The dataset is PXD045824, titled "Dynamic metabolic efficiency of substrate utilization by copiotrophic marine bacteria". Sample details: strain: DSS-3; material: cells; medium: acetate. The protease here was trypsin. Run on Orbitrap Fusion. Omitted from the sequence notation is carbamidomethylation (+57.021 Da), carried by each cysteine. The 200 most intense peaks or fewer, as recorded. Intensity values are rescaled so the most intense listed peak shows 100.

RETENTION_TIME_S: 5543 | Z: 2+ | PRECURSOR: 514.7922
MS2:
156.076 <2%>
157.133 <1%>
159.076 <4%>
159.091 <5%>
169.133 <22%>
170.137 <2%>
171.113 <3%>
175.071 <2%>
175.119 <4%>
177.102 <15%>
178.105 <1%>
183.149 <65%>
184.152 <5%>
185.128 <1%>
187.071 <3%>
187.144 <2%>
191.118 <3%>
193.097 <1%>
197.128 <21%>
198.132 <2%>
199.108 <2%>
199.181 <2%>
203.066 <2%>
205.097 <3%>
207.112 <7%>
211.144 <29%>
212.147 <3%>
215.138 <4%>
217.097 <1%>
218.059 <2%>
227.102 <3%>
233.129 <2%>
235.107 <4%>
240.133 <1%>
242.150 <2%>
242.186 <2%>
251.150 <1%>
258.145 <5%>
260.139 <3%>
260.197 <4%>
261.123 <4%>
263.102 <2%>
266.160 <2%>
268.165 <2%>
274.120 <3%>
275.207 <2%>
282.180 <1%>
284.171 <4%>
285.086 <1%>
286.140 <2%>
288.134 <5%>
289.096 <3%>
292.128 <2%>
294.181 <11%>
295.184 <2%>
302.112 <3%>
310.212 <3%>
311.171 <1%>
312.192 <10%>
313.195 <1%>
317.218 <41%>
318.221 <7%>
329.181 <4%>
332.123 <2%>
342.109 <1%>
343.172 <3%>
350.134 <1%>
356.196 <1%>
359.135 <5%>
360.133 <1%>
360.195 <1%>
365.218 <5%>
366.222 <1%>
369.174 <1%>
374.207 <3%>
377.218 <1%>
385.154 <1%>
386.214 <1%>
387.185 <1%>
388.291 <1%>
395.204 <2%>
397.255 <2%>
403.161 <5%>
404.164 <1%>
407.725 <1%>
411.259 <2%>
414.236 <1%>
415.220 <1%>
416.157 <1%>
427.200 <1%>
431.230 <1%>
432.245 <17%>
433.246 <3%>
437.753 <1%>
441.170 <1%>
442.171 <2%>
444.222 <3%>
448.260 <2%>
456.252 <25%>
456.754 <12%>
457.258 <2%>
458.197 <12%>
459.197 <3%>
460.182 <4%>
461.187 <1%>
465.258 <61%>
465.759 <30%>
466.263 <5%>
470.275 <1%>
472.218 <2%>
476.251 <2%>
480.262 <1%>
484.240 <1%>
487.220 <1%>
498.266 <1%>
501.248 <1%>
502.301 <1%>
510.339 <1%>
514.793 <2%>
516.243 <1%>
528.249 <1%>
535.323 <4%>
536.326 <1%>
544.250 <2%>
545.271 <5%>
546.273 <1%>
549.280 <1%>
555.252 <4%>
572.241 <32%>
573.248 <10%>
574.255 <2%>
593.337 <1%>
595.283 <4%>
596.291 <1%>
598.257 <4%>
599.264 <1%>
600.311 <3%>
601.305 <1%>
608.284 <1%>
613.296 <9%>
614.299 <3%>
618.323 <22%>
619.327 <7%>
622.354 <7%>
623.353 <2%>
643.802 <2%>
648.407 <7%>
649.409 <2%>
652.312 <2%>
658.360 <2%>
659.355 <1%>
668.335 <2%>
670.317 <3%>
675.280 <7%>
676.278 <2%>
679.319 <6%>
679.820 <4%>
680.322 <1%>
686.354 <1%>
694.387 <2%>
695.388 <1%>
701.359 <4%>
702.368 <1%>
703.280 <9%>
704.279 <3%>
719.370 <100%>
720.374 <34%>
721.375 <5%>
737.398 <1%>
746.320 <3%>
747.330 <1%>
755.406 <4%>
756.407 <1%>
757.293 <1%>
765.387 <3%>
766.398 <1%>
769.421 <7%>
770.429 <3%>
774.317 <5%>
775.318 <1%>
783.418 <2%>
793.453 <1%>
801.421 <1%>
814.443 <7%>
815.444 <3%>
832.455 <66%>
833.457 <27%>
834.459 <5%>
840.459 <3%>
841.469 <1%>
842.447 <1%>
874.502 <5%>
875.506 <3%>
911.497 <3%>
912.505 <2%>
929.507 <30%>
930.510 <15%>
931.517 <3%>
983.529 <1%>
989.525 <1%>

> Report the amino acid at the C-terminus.
K, that is, lysine.

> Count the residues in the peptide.
A total of 9 residues.

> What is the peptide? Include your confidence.
VPLTWDGLK - 0.99

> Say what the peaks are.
{"159.091": "Imm-W", "169.133": "a2+", "170.137": "a2+ M+1", "171.113": "internal GL", "183.149": "internal PL-CO", "184.152": "internal PL-CO M+1", "187.144": "internal LT-CO", "197.128": "b2+", "198.132": "b2+ M+1", "211.144": "internal PL", "212.147": "internal PL M+1", "215.138": "internal LT", "242.186": "y2-H2O+", "260.139": "internal TW-CO", "260.197": "y2+", "274.120": "internal WD-CO", "286.140": "internal DGL", "288.134": "internal TW", "302.112": "internal WD", "310.212": "b3+", "312.192": "internal PLT", "313.195": "internal PLT M+1", "317.218": "y3+", "318.221": "y3+ M+1", "359.135": "internal WDG", "403.161": "internal TWD", "404.164": "internal TWD M+1", "407.725": "y7-H2O++", "411.259": "b4+", "414.236": "y4-H2O+", "415.220": "y4-NH3+", "432.245": "y4+", "433.246": "y4+ M+1", "456.252": "y8-H2O++", "456.754": "y8-H2O++ M+1", "457.258": "y8-H2O++ M+2", "460.182": "internal TWDG", "461.187": "internal TWDG M+1", "465.258": "y8++", "465.759": "y8++ M+1", "466.263": "y8++ M+2", "472.218": "internal WDGL", "498.266": "internal PLTW", "514.793": "prec++", "516.243": "internal LTWD", "600.311": "y5-H2O+", "613.296": "internal PLTWD", "614.299": "internal PLTWD M+1", "618.323": "y5+", "619.327": "y5+ M+1", "670.317": "internal PLTWDG", "701.359": "y6-H2O+", "702.368": "y6-H2O+ M+1", "719.370": "y6+", "720.374": "y6+ M+1", "721.375": "y6+ M+2", "814.443": "y7-H2O+", "815.444": "y7-H2O+ M+1", "832.455": "y7+", "833.457": "y7+ M+1", "834.459": "y7+ M+2", "911.497": "y8-H2O+", "912.505": "y8-H2O+ M+1", "929.507": "y8+", "930.510": "y8+ M+1", "931.517": "y8+ M+2"}
Likely co-fragmented peptide: RADDNMAFSGLAFK, charge 3, m/z 514.92; its peaks: y2+ 294.181, b3+ 343.172, y3+ 365.218, b4+ 458.197, y5+ 535.323, b5+ 572.241, y6+ 622.354, b6+ 703.280, y7+ 769.421, b7+ 774.317, y8+ 840.459